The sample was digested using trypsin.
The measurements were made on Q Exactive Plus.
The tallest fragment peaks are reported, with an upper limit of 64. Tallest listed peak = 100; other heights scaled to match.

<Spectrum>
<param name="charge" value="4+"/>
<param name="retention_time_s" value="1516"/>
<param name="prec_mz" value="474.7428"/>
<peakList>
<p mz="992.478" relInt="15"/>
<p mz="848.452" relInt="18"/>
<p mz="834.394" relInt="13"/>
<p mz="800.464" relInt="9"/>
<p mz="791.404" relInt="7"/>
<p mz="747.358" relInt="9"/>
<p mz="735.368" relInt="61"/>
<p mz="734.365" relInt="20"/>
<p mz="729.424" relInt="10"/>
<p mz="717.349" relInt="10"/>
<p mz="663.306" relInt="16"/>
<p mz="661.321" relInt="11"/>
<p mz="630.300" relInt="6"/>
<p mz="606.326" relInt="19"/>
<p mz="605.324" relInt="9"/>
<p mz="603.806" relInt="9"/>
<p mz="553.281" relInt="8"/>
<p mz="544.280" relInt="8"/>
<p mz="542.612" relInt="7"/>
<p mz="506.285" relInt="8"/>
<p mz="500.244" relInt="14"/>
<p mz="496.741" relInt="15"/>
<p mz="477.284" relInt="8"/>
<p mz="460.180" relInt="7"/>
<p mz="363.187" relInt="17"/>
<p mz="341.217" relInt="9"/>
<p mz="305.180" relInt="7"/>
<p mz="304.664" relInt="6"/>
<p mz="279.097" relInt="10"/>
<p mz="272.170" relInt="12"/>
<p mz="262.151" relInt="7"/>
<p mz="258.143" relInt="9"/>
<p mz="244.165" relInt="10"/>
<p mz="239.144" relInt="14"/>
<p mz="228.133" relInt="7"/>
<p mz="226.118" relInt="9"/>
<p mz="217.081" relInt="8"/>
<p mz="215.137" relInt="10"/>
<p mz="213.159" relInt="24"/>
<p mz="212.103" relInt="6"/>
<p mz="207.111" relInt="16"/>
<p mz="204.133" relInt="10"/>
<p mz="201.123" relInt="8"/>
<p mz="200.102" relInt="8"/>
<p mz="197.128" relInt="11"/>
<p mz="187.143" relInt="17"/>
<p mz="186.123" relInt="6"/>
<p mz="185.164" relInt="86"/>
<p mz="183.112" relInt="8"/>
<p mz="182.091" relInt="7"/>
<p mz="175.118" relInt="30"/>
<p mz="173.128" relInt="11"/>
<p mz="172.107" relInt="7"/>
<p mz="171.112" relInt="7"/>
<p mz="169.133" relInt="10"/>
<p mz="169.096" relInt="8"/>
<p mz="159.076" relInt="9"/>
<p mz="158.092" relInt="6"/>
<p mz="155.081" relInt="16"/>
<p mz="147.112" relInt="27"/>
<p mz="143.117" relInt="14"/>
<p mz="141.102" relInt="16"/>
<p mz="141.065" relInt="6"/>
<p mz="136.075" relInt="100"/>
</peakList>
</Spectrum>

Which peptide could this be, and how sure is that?
LVQAYDTLSNKYHSEK, probability 99%

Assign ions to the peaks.
- 136.075: Imm-Y
- 147.112: y1
- 172.107: int(QA-CO)
- 173.128: int(LS-CO)
- 183.112: int(LS-H2O)
- 185.164: a2
- 187.143: int(TL-CO)
- 197.128: int(TL-H2O)
- 200.102: int(QA)
- 201.123: int(LS)
- 213.159: b2
- 215.137: int(TL)
- 217.081: int(DT)
- 228.133: int(VQ)
- 258.143: y2-H2O
- 279.097: int(YD)
- 341.217: b3
- 363.187: y3
- 496.741: y8 2+
- 500.244: y4
- 544.280: y9-H2O 2+
- 553.281: y9 2+
- 603.806: y10 2+
- 661.321: y11 2+
- 663.306: y5
- 992.478: y8

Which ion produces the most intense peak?
The signal at m/z 136.075 corresponds to Imm-Y, namely the immonium ion of tyrosine.